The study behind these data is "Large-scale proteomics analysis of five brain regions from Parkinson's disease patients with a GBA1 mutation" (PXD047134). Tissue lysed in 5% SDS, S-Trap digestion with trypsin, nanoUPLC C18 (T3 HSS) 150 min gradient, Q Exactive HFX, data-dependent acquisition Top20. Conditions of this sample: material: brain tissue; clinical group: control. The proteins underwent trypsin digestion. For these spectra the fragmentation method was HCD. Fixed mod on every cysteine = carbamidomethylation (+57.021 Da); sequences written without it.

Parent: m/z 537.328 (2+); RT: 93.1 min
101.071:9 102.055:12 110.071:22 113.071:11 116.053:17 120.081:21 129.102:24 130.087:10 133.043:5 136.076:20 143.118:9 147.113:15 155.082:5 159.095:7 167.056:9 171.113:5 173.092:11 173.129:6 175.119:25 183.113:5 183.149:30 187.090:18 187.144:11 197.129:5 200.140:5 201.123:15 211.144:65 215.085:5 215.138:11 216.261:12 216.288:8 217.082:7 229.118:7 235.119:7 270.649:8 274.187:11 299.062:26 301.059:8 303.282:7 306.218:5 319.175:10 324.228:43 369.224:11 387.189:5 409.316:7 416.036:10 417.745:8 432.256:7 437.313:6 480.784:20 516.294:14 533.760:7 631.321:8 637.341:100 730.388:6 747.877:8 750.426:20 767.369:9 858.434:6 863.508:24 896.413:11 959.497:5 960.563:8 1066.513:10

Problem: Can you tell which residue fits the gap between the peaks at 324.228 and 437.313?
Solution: A gap of 113.085 fits leucine or isoleucine (L/I), residue mass 113.084.

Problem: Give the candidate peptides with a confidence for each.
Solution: LPLLPHEVR
Estimated confidence: secure

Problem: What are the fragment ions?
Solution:
y1	175.119
y2	274.187
y4++	270.649
y5	637.341
y5++	319.175
y6	750.426
y7	863.508
y7++	432.256
y8	960.563
y8++	480.784
b2	211.144
b3	324.228
b4	437.313
b3-H2O	306.218
a2	183.149
a4	409.316
internal-EV-CO	201.123
internal-EV	229.118
internal-PH	235.119
Imm-E	102.055
Imm-H	110.071